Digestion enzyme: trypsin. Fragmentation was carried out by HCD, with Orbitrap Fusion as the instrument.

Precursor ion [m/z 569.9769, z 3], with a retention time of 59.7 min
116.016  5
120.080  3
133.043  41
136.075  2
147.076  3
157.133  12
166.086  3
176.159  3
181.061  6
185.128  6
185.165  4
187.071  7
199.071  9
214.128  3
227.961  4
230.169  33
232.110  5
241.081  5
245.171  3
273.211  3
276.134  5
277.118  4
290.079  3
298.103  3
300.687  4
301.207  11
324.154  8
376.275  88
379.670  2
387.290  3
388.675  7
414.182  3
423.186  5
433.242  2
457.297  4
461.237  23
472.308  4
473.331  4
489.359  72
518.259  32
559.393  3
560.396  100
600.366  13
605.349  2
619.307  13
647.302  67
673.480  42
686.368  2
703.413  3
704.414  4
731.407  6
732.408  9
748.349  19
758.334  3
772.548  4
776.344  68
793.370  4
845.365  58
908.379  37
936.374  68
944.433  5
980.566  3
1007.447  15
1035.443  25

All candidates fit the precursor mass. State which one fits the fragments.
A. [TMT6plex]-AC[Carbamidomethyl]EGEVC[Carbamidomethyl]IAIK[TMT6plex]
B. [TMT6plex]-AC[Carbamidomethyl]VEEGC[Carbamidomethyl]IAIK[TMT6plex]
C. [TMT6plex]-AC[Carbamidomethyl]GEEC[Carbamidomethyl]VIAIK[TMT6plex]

[TMT6plex]-AC[Carbamidomethyl]GEEC[Carbamidomethyl]VIAIK[TMT6plex] (C). The b and y ion matches total 9 for A, 7 for B and 12 for C.

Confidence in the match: 99%
Fragment ions:
133.04: imm. C(cam)
157.13: int. IA-CO
185.13: int. IA
187.07: int. GE
230.17: intact tag
273.21: a1
290.08: int. EC[Carbamidomethyl]
301.21: b1
376.28: y1
433.24: a2
461.24: b2
489.36: y2
518.26: b3
560.40: y3
619.31: a4
647.30: b4
673.48: y4
748.35: a5
758.33: b5-H2O
772.55: y5
776.34: b5
908.38: a6
936.37: b6
1007.45: a7
1035.44: b7